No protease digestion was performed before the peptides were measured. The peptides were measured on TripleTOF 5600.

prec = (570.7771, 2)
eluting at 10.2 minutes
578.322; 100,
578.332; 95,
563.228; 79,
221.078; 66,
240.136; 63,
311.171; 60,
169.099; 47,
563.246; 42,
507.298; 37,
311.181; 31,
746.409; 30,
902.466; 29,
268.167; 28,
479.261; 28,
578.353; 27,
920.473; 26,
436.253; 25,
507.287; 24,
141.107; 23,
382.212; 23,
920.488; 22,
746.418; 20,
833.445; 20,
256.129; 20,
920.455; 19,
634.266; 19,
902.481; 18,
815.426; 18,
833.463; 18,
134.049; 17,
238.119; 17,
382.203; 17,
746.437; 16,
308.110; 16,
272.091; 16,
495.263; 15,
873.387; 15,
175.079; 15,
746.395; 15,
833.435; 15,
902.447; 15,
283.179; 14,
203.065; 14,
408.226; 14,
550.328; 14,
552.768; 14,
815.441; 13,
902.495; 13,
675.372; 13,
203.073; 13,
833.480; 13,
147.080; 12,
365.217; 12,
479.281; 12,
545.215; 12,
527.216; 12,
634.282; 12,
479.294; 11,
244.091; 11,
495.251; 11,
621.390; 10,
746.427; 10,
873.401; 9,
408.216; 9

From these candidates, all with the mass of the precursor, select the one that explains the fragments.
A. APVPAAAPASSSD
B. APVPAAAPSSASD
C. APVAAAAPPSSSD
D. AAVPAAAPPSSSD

Candidate A. Match counts for b and y ions: 16 for A, 13 for B, 9 for C and 6 for D.

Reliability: high
Fragment matches:
- 134.05: y(1)+
- 141.11: a(2)+
- 169.10: b(2)+
- 203.07: y(2)-H2O+
- 221.08: y(2)+
- 238.12: internal PAS-H2O
- 240.14: internal PAA
- 256.13: internal PAS
- 268.17: b(3)+
- 308.11: y(3)+
- 311.17: internal PAAA
- 365.22: b(4)+
- 408.23: internal PAAAP
- 436.25: b(5)+
- 479.26: internal PAAAPA
- 479.29: a(6)+
- 507.30: b(6)+
- 545.22: y(6)-H2O+
- 563.23: y(6)+
- 578.33: b(7)+
- 634.27: y(7)+
- 675.37: b(8)+
- 746.42: b(9)+
- 815.44: b(10)-H2O+
- 833.45: b(10)+
- 873.40: y(10)+
- 902.47: b(11)-H2O+
- 920.49: b(11)+